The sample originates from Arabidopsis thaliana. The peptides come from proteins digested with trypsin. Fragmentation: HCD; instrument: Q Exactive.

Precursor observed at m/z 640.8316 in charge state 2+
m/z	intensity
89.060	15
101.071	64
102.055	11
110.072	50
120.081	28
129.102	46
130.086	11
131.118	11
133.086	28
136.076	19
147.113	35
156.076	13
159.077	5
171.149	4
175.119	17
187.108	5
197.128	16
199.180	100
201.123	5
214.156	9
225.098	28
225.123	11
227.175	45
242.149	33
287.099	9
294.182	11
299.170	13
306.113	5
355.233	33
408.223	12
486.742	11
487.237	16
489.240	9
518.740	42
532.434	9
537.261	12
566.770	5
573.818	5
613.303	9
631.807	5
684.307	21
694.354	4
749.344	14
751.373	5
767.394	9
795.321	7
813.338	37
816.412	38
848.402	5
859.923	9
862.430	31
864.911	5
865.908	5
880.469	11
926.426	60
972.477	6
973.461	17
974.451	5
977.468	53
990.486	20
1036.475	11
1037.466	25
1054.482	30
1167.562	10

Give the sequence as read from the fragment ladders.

With a charge of 2+, the precursor at m/z 640.8316 amounts to 1279.649 Da as a neutral molecule.

The y-ion series, read from the C-terminus, with a start of 19.018 (water plus a proton):
y1 147.113: +128.095 = K
y2 294.182: +147.069 = F
y3 408.223: +114.041 = N
y4 537.261: +129.038 = E
y5 684.307: +147.046 = M(+15.99)
y6 813.338: +129.031 = E
y7 926.426: +113.088 = L/I
y8 1054.482: +128.056 = Q
y9 1167.562: +113.080 = L/I
End of the y ladder to MH+: 113.09 = L/I

Series: b; read from: N-terminus; start: a proton (1.007):
b2 227.175: +226.168 = perhaps L/I + L/I
b3 355.233: +128.058 = Q

The peptide ILQLEM(+15.99)ENFK is the match, with a theoretical mass of 1279.648 Da. Note that the steps do not separate L from I.

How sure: 99%
Fragment annotation:
mz,ion
101.071,immonium Q
102.055,immonium E
120.081,immonium F
129.102,y1-18
130.086,y1-17
147.113,y1
199.180,a2
214.156,internal LQ-28
227.175,b2
242.149,internal LQ
294.182,y2
355.233,b3
408.223,y3
518.740,y8-18^2
537.261,y4
684.307,y5
749.344,y6-64
795.321,y6-18
813.338,y6
862.430,y7-64
926.426,y7
990.486,y8-64
1036.475,y8-18
1037.466,y8-17
1054.482,y8
1167.562,y9